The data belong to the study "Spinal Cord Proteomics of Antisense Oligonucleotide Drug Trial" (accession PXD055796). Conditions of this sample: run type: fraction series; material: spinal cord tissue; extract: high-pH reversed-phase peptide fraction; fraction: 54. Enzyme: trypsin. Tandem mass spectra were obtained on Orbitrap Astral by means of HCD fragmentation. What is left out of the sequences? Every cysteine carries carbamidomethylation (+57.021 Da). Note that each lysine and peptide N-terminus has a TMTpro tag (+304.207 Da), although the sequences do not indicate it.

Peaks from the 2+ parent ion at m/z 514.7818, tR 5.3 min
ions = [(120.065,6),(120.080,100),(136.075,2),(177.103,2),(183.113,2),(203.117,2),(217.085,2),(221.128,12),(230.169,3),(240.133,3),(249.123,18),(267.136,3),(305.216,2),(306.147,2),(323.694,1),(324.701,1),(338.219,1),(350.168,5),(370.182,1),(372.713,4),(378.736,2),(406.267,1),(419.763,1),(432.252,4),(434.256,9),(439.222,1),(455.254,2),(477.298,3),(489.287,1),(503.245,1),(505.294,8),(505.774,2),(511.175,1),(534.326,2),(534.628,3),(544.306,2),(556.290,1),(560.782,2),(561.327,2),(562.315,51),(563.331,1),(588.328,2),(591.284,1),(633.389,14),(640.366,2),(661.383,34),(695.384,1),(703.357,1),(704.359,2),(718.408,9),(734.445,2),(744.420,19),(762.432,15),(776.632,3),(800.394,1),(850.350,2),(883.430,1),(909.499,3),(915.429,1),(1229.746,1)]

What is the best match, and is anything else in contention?
EAGVTFT (confidence 99%)

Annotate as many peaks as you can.
120.065 → y1
120.080 → F immonium
249.123 → y2-H2O
267.136 → y2
305.216 → tag ion
350.168 → y3-H2O
434.256 → b1
477.298 → a2
505.294 → b2
505.774 → prec-H2O++
544.306 → b3-H2O
562.315 → b3
633.389 → a4
661.383 → b4
744.420 → b5-H2O
762.432 → b5
909.499 → b6

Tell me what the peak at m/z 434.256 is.
m/z: 434.256 | Ion: b1 | Description: the first residue (E), charge 1+